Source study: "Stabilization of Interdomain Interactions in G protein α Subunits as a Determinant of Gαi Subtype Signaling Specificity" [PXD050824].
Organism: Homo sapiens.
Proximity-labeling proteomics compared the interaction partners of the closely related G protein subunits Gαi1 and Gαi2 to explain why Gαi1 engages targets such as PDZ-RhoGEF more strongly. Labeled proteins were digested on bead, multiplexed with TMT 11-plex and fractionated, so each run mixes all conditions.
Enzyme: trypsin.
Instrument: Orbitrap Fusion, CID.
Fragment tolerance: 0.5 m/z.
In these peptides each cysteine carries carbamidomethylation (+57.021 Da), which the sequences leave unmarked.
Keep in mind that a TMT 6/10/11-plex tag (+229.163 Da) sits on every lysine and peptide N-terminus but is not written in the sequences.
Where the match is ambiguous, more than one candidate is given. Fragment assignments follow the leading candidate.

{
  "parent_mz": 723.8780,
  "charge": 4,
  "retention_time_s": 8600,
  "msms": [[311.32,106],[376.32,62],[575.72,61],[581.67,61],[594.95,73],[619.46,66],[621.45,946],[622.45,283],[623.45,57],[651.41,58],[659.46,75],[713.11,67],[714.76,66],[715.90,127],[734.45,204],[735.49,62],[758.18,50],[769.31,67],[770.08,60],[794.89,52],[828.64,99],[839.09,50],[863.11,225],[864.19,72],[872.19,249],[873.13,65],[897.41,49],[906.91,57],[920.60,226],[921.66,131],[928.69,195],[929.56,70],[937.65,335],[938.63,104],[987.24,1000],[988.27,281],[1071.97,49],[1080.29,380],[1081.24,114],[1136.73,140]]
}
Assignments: y(5) at 621.45; y(5)++ at 311.32; y(7) at 920.60; b(7)++ at 594.95; b(8)++ at 651.41; b(9)++ at 715.90; b(11)++ at 828.64; b(12)++ at 872.19; b(13)++ at 937.65; b(16)++ at 1136.73; b(12)-H2O++ at 863.11; b(13)-H2O++ at 928.69; b(4) or y(6) at 734.45; y(16)++ or b(14)++ at 987.24; y(17)++ or b(15)++ at 1080.29; y(5) M+1 at 622.45
Peptide: EFIDWMHLEPQSMVWLPVLHR [0.99]
Modified residues: only the fixed ones | Formula: C133[13C]4H203N32[15N]O32S2 | Precursor error: +0.4 ppm | Bonds covered: 8 of 20 | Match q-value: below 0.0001 | Source protein: Utrophin (UTRN, P46939) | Residues: 3037-3057